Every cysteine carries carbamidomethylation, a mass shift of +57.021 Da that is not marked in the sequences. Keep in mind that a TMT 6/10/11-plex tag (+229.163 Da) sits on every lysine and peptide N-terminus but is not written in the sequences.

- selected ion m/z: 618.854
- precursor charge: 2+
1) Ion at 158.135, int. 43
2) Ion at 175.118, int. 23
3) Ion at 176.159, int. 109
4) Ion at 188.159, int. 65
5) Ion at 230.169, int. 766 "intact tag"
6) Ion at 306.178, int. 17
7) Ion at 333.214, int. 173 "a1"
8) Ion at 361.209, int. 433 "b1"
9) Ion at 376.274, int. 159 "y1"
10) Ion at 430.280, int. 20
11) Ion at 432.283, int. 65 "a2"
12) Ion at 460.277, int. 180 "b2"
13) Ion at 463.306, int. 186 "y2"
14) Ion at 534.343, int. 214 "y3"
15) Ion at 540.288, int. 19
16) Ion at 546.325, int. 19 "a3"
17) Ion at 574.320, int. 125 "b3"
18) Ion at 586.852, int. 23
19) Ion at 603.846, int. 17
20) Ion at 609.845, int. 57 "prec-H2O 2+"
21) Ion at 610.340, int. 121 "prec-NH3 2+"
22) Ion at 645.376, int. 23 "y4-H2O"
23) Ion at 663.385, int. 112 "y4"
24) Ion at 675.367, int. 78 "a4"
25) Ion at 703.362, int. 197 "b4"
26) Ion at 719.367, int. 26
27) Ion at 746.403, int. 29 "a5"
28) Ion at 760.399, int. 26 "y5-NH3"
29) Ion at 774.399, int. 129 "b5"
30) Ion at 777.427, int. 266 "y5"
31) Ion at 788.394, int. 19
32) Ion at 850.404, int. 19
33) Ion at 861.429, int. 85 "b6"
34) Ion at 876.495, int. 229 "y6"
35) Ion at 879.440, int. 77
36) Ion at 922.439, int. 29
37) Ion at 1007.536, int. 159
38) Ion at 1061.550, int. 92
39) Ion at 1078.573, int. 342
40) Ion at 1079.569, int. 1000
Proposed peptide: MVNEASK - almost certain, 99%
Chemical formula: C47[13C]8H95N11[15N]2O16S | Matched intensity: 64% | From protein: Uncharacterized protein (NEMVEDRAFT_v1g189485, A7SG65) | Protein positions: 520-526 | Protein's organism: Nematostella vectensis | Measured neutral mass: 1235.693 Da

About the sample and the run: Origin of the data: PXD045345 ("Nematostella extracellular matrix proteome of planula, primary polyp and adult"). This one is from Nematostella vectensis. Conditions of this sample: material: decellularized mesoglea (extracellular matrix). For digestion, trypsin was used. Data were collected on Q Exactive.